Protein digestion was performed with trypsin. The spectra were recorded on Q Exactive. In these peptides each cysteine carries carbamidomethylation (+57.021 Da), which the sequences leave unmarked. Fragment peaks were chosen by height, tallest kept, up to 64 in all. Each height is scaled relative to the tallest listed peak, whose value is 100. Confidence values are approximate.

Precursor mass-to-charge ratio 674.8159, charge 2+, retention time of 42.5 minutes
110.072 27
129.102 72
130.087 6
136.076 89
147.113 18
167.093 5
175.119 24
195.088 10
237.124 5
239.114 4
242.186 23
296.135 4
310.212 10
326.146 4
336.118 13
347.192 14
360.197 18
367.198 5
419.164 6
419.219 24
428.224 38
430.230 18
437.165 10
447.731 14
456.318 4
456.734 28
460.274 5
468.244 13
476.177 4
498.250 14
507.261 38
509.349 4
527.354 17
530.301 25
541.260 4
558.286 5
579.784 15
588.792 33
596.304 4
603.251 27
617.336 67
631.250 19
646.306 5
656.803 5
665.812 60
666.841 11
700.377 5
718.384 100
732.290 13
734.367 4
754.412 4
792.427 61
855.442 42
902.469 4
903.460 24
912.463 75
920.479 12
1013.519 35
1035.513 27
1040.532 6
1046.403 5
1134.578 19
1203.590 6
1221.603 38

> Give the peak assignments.
y1 = 175.119, y3 = 360.197, y5 = 530.301, y6 = 617.336, y7 = 718.384, y8 = 855.442, y8^2 = 428.224, y9 = 912.463, y9^2 = 456.734, y10 = 1013.519, y10^2 = 507.261, y11^2 = 588.792, y12^2 = 646.306, b3 = 336.118, b4 = 437.165, b6 = 631.250, b7 = 732.290, y7-H2O = 700.377, y8-H2O^2 = 419.219, y9-H2O^2 = 447.731, y10-H2O^2 = 498.250, y11-H2O^2 = 579.784, b5-H2O = 476.177, a6 = 603.251, p-H2O^2 = 665.812, internal-GH-CO = 167.093, internal-GH = 195.088, internal-HT = 239.114, internal-TGH = 296.135, internal-HTS = 326.146, immonium H = 110.072, immonium Y = 136.076

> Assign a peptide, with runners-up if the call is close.
GDYTGHTSGLGQR
Assignment confidence: high
Could also be: n/a
Probably co-isolated: KSVDQPVQTGYK [z=2] - y1 = 147.113, y3 = 367.198, b4 = 430.230, y4 = 468.244, b5 = 558.286, y5 = 596.304, b7 = 754.412, y7 = 792.427, y8 = 920.479, y9 = 1035.513, b10 = 1040.532, y10 = 1134.578, y11 = 1221.603